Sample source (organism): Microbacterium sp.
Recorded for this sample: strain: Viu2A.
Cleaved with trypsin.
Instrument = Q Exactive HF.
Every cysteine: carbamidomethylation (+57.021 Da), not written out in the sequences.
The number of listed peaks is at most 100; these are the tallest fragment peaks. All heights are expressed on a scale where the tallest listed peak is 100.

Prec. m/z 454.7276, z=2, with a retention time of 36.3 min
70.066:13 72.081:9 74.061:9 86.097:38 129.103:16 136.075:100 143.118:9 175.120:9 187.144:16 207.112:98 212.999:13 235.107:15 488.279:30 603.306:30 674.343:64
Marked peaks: 175.12 -> y1 +R, 488.28 -> y4 +ALE, 603.31 -> y5 +D, 674.34 -> y6 +A, 235.11 -> b2 +AY, 207.11 -> a2, 86.10 -> Imm-L/I, 136.08 -> Imm-Y
Proposed peptide: AYADALER (very strong, 99%)
PTMs: none
Molecular formula: C39H61N11O14
Precursor mass error: +0.8 ppm
Backbone bonds with an ion: 4 of 7
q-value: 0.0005
Measured neutral mass: 907.441 Da
Order not shown by the fragments: A1-Y2, A5-E7